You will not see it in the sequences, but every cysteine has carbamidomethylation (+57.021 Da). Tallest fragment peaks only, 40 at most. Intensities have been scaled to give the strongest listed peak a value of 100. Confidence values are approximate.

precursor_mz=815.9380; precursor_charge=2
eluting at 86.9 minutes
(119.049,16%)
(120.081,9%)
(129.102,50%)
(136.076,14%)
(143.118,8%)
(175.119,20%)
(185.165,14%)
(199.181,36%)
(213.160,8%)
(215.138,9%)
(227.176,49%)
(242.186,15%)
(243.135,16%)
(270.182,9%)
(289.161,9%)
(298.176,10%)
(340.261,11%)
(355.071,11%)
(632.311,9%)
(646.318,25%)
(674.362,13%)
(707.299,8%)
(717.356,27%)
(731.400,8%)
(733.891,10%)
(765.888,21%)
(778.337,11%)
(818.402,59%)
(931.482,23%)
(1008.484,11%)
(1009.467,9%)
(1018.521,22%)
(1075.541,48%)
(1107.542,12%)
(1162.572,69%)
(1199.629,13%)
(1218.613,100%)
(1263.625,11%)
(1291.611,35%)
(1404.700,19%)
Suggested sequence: LLLESGSITAGEIGDR (confidence 99%)
PTMs: none | Elemental formula: C69H119N19O26 | Theoretical neutral mass: 1629.8574 Da | Bonds covered: 10 of 15
Marked peaks:
y1	175.12
a2	199.18
IT internal	215.14
b2	227.18
LE internal	243.14
b3	340.26
y6	646.32
y7	717.36
y8	818.40
y9	931.48
y10	1018.52
y11	1075.54
y12	1162.57
y13	1291.61
y14	1404.70

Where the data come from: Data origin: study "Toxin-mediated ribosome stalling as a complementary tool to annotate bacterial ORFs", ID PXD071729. The material is from Mycobacterium tuberculosis H37Rv. Protease used: trypsin. The peptides were measured on Orbitrap Eclipse.